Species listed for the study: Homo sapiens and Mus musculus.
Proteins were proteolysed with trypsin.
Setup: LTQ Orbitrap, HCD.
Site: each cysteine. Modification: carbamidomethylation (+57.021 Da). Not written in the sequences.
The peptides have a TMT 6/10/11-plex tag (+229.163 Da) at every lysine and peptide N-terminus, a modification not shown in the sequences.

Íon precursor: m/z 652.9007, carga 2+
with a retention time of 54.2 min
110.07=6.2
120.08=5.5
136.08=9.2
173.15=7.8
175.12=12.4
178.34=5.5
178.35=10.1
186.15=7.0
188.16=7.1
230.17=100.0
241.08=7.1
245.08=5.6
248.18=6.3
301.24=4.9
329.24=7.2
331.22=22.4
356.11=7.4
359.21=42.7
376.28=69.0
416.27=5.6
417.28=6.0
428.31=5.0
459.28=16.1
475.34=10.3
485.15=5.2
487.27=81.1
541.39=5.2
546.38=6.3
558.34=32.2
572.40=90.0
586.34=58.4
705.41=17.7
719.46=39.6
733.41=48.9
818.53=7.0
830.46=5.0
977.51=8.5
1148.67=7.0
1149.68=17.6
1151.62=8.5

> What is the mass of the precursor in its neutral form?
Take the m/z, subtract 1.00728, multiply what remains by 2, and you get 1303.787 Da.

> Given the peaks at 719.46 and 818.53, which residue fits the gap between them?
The interval measures 99.07 and matches valine (V), residue mass 99.07.

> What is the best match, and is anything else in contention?
EQVFPVK
Certainty: 0.99

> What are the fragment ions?
376.28 y1 +K, 475.34 y2 +V, 572.40 y3 +P, 719.46 y4 +F, 818.53 y5 +V, 359.21 b1 +E, 487.27 b2 +Q, 586.34 b3 +V, 733.41 b4 +F, 830.46 b5 +P, 331.22 a1, 459.28 a2, 558.34 a3, 705.41 a4, 120.08 imm(F), 230.17 intact tag

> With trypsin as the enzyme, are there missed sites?
No site was missed.

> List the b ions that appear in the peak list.
b1, b2, b3, b4 and b5.